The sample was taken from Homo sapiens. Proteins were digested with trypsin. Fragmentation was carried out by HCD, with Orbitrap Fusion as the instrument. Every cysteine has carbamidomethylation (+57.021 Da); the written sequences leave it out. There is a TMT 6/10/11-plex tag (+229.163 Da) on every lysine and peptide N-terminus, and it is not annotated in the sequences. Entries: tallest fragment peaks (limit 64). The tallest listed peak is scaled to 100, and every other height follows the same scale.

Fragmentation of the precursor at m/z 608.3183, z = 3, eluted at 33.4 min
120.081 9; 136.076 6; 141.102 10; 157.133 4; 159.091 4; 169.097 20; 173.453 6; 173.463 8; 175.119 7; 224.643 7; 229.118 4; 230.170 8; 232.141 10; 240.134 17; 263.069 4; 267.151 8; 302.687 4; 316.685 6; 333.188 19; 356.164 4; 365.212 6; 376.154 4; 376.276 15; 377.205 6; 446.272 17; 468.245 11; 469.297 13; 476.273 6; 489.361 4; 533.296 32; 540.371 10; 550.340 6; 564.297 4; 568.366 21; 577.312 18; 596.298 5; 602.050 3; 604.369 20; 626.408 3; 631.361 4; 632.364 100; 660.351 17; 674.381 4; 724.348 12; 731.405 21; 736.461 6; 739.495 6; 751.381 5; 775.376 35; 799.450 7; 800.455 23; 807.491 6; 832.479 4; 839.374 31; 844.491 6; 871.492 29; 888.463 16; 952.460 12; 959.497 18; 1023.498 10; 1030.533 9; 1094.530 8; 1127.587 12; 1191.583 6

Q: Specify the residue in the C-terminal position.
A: It is arginine (R).

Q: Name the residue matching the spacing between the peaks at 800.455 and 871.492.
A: The difference is 71.037, which corresponds to alanine (A), residue mass 71.037.

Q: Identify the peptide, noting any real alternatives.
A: M[+15.9949]VGVPAALDM[+15.9949]MLTGR (confidence 0.95)

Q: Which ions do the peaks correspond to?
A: 175.119 [y1], 232.141 [y2], 333.188 [y3], 446.272 [y4], 577.312 [y5], 724.348 [y6], 839.374 [y7], 952.460 [y8], 1023.498 [y9], 1094.530 [y10], 1191.583 [y11], 596.298 [y11++], 377.205 [b1], 476.273 [b2], 533.296 [b3], 632.364 [b4], 800.455 [b6], 871.492 [b7], 660.351 [y6-CH4SO], 775.376 [y7-CH4SO], 888.463 [y8-CH4SO], 959.497 [y9-CH4SO], 1030.533 [y10-CH4SO], 1127.587 [y11-CH4SO], 564.297 [y11-CH4SO++], 469.297 [b3-CH4SO], 568.366 [b4-CH4SO], 736.461 [b6-CH4SO], 807.491 [b7-CH4SO], 604.369 [a4], 141.102 [PA-CO internal], 169.097 [PA internal], 229.118 [LD internal], 240.134 [PAA internal], 263.069 [DM[+15.9949] internal], 376.154 [LDM[+15.9949] internal], 468.245 [PAALD internal], 230.170 [whole tag]

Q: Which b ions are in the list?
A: b1, b2, b3, b4, b6 and b7.

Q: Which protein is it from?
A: Trifunctional enzyme subunit alpha, mitochondrial (HADHA, P40939), residues 191 to 205.

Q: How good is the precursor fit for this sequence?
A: Calc. m/z 608.3191, error -1.3 ppm.